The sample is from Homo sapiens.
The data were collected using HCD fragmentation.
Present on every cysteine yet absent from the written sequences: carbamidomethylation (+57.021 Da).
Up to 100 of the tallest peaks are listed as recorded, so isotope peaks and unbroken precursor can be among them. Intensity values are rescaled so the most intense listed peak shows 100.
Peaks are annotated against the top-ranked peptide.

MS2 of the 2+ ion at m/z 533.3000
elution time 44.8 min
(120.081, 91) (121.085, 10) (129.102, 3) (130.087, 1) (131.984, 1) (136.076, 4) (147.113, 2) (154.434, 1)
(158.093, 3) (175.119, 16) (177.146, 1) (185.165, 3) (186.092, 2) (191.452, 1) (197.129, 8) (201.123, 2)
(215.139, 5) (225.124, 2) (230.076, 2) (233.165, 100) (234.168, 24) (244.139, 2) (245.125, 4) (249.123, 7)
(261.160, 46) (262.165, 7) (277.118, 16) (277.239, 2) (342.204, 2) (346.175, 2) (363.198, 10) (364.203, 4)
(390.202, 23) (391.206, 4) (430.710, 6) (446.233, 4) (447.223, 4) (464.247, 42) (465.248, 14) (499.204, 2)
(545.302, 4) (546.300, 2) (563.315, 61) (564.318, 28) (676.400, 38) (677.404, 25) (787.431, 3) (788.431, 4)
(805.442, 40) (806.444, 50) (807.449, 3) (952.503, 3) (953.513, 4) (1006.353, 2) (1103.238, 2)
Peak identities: 120.081 F immonium, 121.085 F immonium 13C, 158.093 y1-17, 175.119 y1, 201.123 VT internal, 233.165 a2, 234.168 a2 13C, 244.139 y2-18, 245.125 y2-17, 249.123 FE-28 internal, 261.160 b2, 262.165 b2 13C, 277.118 FE internal, 342.204 EIV internal, 346.175 y3-17, 363.198 y3, 364.203 y3 13C, 390.202 b3, 391.206 b3 13C, 446.233 y4-18, 447.223 y4-17, 464.247 y4, 465.248 y4 13C, 545.302 y5-18, 563.315 y5, 564.318 y5 13C, 676.400 y6, 677.404 y6 13C, 787.431 y7-18, 805.442 y7, 952.503 y8
Leading candidate: LFEIVTTSR
Posterior probability: 99%
Lower-ranked matches: none in contention
PTMs: none | Molecular formula: C48H80N12O15 | Monoisotopic mass: 1064.5866 Da | Intensity explained: 85% | Neutral mass: 1064.585 Da